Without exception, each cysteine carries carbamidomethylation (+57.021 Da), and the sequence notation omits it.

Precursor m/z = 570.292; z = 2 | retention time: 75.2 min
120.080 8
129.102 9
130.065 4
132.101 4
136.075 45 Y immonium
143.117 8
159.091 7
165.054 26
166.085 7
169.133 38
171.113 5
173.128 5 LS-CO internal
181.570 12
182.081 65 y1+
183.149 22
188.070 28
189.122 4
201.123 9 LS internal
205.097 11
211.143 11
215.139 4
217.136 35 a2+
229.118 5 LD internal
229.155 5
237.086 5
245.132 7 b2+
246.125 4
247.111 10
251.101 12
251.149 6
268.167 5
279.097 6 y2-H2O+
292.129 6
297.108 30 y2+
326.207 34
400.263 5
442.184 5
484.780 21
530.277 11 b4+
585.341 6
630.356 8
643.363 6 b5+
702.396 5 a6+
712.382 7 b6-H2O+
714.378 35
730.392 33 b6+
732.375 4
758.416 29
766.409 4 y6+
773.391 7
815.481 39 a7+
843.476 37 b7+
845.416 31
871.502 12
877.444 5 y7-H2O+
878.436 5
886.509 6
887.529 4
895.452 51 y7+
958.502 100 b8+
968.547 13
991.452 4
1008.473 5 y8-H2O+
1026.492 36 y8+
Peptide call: LMERLSLDY (0.99)
Formula: C50H82N12O16S
Monoisotopic mass: 1138.5692 Da
Cleavages seen: 8 of 8
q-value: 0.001
Species: Homo sapiens
Precursor neutral mass: 1138.569 Da

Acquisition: In terms of species, the sample is from Homo sapiens. The proteins underwent chymotrypsin digestion. Tandem mass spectra were obtained on Orbitrap Eclipse by means of HCD fragmentation.